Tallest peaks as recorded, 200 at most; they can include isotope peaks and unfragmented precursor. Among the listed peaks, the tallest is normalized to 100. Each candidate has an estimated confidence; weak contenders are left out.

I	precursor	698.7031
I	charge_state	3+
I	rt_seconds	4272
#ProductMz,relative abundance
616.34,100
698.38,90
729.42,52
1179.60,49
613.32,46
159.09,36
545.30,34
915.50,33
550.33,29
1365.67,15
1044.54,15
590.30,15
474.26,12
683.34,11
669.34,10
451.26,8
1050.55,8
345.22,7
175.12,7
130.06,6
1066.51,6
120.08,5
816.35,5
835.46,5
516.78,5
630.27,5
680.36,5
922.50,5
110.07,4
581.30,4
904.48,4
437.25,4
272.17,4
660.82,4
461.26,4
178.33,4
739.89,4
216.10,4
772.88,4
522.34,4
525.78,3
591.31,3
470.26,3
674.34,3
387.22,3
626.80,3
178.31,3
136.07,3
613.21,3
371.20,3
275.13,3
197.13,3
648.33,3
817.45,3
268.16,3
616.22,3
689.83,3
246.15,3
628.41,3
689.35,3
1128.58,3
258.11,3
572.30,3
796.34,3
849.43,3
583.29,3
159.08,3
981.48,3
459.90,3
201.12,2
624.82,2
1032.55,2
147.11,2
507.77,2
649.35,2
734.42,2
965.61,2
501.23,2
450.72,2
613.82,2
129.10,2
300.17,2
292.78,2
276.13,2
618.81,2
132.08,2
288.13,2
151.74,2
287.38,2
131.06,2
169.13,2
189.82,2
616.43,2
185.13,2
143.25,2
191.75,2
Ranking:
1) ISLHVPSTSQEWIAAEVAR: near certain
Mods: none; Formula: C93H148N26O29; Matched intensity: 64%; Neutral mass: 2093.087 Da
Ions assigned:
110.07: imm. H
159.09: imm. W
169.13: int VP-CO
175.12: y1
185.13: int IA
197.13: int VP
201.12: b2
216.10: int SQ
246.15: y2
258.11: int QE
272.17: int WI-CO
300.17: int WI
345.22: y3
437.25: int SLHV
451.26: b4
474.26: y4
501.23: int PSTSQ
516.78: b10-H2O++
522.34: a5
525.78: b10++
545.30: y5
550.33: b5
581.30: b11-H2O++
590.30: b11++
616.34: y6
630.27: int PSTSQE
674.34: b12-H2O++
683.34: b12++
729.42: y7
734.42: b7
739.89: b13++
772.88: y14++
817.45: b8-H2O
835.46: b8
904.48: b9-H2O
915.50: y8
922.50: b9
1032.55: b10-H2O
1044.54: y9
1050.55: b10
1179.60: b11
1365.67: b12

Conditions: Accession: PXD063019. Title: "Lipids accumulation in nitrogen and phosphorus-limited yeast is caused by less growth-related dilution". Organisms in this study: Yarrowia lipolytica and Rhodotorula toruloides. Recorded for this sample: strain: IFO0880; material: cells; method: label-free data-dependent acquisition, Orbitrap Fusion Lumos. Peptides were generated by digestion with trypsin. Fragmentation used: HCD.